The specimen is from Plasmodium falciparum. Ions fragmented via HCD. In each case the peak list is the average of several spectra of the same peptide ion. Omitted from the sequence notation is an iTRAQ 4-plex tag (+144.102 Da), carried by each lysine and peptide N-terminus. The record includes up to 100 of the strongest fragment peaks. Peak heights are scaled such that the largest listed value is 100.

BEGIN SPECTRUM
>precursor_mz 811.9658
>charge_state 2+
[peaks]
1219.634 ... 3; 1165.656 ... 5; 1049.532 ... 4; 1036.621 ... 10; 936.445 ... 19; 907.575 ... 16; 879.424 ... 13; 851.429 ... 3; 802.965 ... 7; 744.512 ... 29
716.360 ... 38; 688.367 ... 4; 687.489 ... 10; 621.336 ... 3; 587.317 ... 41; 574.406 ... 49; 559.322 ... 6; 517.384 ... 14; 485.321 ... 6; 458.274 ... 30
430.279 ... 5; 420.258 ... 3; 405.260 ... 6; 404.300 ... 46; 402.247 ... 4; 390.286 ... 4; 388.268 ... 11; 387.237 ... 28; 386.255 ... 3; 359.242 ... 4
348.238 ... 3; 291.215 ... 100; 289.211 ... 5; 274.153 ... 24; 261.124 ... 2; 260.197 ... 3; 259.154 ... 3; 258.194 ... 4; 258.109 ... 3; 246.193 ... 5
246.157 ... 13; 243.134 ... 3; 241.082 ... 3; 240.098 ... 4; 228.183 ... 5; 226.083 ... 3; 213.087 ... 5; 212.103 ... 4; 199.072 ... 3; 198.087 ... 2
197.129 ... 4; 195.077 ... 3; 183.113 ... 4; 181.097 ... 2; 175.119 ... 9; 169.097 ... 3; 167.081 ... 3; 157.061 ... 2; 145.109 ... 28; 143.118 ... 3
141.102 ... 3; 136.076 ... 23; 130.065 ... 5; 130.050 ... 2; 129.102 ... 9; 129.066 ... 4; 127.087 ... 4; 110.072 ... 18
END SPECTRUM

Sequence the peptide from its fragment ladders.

Precursor neutral mass is 1621.917 Da (m/z 811.9658, charge state 2+).

y series from the C-terminal end, starting value H2O + H+ (19.018):
y1 291.215: +272.197 = K(+144.10)
y2 404.300: +113.085 = L/I
y3 517.384: +113.084 = L/I
y4 574.406: +57.022 = G
y5 687.489: +113.083 = L/I
y6 744.512: +57.023 = G
y7 907.575: +163.063 = Y
y8 1036.621: +129.046 = E
y9 1165.656: +129.035 = E
Last y ion to MH+: 457.27 = a gap, not read here

The b ions, taken from the N-terminus, build up from a proton (1.007):
b1 274.153: +273.146 = E with the terminal +144.10
b2 387.237: +113.084 = L/I
b3 458.274: +71.037 = A
b4 587.317: +129.043 = E
b5 716.360: +129.043 = E
b6 879.424: +163.064 = Y
b7 936.445: +57.021 = G
b8 1049.532: +113.087 = L/I
b10 1219.634: +170.102 = possibly A + V, or G + L/I
Mass difference, last b ion to MH+ minus H2O: 385.28 = possibly K(+144.10) + L/I

The sequence assigned to this spectrum is ELAEEYGIGLIK, and its computed mass is 1621.917 Da. Caveat: nothing in these steps tells L from I.

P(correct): 99%
Peak labels: y1 (291.215) | y4 (574.406) | y2 (404.300) | b4 (587.317) | b5 (716.360) | b3 (458.274) | y6 (744.512) | intact tag (145.109) | b2 (387.237) | b1 (274.153) | imm. Y (136.076) | b7 (936.445) | y7 (907.575) | y3 (517.384) | b6 (879.424) | a1 (246.157) | y8 (1036.621) | y5 (687.489) | p-H2O^2 (802.965) | a4 (559.322) | y9 (1165.656) | a3 (430.279) | b8 (1049.532) | a2 (359.242) | a5 (688.367) | a6 (851.429) | b10 (1219.634)